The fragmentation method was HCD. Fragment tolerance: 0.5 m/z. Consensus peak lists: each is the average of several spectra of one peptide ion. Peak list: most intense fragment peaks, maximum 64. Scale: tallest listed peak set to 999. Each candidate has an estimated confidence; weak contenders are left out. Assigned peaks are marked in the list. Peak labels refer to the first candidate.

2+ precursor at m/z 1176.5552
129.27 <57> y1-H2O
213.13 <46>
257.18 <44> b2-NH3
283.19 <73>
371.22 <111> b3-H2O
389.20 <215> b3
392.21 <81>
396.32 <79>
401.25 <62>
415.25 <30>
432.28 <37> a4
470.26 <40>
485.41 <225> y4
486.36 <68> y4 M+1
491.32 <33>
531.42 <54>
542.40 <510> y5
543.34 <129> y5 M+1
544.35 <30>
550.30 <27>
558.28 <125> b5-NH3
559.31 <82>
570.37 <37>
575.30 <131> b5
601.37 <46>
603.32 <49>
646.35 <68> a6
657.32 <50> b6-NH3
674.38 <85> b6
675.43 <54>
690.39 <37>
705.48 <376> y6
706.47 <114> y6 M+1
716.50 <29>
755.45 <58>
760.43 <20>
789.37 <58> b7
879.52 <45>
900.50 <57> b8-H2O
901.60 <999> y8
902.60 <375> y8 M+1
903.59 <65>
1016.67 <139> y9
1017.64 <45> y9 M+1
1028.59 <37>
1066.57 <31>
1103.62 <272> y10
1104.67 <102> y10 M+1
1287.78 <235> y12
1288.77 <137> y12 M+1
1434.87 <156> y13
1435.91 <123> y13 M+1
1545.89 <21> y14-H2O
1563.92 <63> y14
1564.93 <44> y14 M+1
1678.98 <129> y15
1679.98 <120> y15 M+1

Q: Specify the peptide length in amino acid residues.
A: Its length is 21 residues.

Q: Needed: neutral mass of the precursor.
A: 2351.096 Da; that is (m/z − 1.00728) times 2.

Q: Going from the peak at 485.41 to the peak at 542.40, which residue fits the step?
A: The observed gap, 56.99, agrees with the residue mass of glycine (G), 57.02.

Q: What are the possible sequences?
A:
* WSDADVDEFIASDPVYGPQLK	0.99

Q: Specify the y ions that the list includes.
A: y4, y5, y6, y8, y9, y10, y12, y13, y14 and y15.

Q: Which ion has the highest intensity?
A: Ion y8 is the peak at m/z 901.60: the last 8 residues (PVYGPQLK), charge 1+.

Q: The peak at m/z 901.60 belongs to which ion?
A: You are looking at y8 at m/z 901.60, which corresponds to the last 8 residues (PVYGPQLK), charge 1+.

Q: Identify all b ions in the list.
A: b3, b5, b6 and b7.